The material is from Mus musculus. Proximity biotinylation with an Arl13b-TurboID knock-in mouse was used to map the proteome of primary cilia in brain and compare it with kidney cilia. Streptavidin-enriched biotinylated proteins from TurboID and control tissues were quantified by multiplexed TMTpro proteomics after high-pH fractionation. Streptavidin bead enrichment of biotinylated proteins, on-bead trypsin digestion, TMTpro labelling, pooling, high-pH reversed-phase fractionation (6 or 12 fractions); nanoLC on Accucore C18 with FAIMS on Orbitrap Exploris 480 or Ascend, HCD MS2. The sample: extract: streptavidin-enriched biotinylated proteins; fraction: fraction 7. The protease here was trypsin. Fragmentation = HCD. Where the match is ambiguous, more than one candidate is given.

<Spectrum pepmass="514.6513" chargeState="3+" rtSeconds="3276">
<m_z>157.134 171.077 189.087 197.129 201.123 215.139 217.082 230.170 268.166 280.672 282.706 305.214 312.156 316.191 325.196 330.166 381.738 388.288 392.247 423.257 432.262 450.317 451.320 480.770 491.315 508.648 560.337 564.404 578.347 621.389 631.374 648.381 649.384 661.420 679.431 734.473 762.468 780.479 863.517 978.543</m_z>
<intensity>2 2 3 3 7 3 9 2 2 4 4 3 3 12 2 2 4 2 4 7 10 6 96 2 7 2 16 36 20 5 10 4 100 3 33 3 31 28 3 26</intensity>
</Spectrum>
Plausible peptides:
1. [+304.2071]-SVSAITDIK[+304.2071] (firm)
Modified residues: a TMTpro tag on the N-terminus and a TMTpro tag on K9; Chemical formula: C56[13C]14H122N12[15N]4O21; Precursor error: -0.1 ppm; Bonds covered: 8 of 8; Source protein: Armadillo repeat-containing protein 8 (Armc8, Q9DBR3); Position in protein: 337-345; Species: Mus musculus; Specificity: one end was not made by the enzyme; Residues whose order the peaks leave open: none
Peak annotations: y1 = 451.320; y2 = 564.404; y2++ = 282.706; y3 = 679.431; y4 = 780.479; b1 = 392.247; b2 = 491.315; b3 = 578.347; b4 = 649.384; b5 = 762.468; b6 = 863.517; b7 = 978.543; y3-H2O = 661.420; y4-H2O++ = 381.738; b3-H2O = 560.337; b4-H2O = 631.374; a4 = 621.389; a5 = 734.473; precursor-H2O+++ = 508.648; internal-TD-CO = 189.087; internal-IT-H2O = 197.129; internal-IT = 215.139; internal-TD = 217.082; internal-ITD-H2O = 312.156; internal-ITD = 330.166; cleaved tag = 305.214